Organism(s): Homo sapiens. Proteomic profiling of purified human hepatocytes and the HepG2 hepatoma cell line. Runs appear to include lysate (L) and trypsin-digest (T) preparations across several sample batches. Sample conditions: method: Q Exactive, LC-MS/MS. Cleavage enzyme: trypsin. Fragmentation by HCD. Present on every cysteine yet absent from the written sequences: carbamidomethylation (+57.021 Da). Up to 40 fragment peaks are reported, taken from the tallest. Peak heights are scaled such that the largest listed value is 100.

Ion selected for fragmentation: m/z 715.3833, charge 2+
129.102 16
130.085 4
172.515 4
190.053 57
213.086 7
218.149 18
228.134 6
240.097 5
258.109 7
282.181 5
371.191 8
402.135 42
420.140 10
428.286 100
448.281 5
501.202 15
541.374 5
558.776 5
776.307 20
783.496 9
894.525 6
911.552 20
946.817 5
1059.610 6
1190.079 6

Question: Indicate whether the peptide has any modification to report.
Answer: Yes, it is modified: acetylation on the N-terminus and oxidation on M1.

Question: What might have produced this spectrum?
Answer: (ac)-M(ox)ETVQELIPLAK
Probability: 99%

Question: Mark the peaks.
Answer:
ion	m/z
y1-H2O	129.10
y1-NH3	130.09
b1	190.05
y2	218.15
int VQ	228.13
int QE-H2O	240.10
int QE	258.11
int PLA	282.18
int QEL	371.19
b3-H2O	402.14
b3	420.14
y4	428.29
b4-H2O	501.20
y5	541.37
b6	776.31
y7	783.50
y8-NH3	894.53
y8	911.55

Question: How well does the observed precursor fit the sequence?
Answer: We calculate m/z 715.3840, so the error is -1.0 ppm.

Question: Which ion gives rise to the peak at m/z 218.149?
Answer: That peak, m/z 218.149, is y2: the last 2 residues (AK), charge 1+.

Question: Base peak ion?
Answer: That peak, m/z 428.286, is y4: the last 4 residues (PLAK), charge 1+.